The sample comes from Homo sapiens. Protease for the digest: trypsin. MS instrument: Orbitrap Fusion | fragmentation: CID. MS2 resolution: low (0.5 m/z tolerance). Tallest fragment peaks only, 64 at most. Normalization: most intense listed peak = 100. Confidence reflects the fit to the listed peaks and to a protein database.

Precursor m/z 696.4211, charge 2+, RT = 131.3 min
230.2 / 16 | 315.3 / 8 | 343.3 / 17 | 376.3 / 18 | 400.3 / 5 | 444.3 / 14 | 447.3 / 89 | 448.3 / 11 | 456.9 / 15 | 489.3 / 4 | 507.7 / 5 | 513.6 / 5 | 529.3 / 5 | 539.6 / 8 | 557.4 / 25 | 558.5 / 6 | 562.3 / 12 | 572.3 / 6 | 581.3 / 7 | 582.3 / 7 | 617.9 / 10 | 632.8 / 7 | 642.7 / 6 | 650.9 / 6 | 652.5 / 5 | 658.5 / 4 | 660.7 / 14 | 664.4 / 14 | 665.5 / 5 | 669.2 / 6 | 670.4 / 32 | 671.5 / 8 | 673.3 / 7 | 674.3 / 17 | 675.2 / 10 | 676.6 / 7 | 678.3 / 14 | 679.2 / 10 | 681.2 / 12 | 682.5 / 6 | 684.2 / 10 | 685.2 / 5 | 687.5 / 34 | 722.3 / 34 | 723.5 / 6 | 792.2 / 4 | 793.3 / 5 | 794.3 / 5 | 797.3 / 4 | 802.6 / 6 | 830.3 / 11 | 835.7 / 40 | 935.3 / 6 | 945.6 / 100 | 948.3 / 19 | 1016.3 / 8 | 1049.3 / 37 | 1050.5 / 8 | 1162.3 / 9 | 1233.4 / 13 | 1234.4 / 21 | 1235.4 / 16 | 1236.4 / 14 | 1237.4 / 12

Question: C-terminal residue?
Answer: Lysine, i.e. K.

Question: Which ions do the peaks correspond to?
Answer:
y1 +K(+229.16)	376.3
y2 +A	447.3
y3 +D	562.3
y4 +C(+57.02)	722.3
y5 +L	835.7
y7 +TL	1049.3
b1 +(+229.16)-L	343.3
b2 +T	444.3
b3 +L	557.4
b4 +L	670.4
b5 +C(+57.02)	830.3
b6 +D	945.6
b7 +A	1016.3
b3-H2O	539.6
b4-H2O	652.5
a1	315.3
a3	529.3
prec-H2O²⁺	687.5
y2 isotope	448.3
b3 isotope	558.5
b4 isotope	671.5
y7 isotope	1050.5

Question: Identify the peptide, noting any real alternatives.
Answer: (+229.16)-LTLLC(+57.02)DAK(+229.16)
Assignment confidence: 0.99
Close rivals: -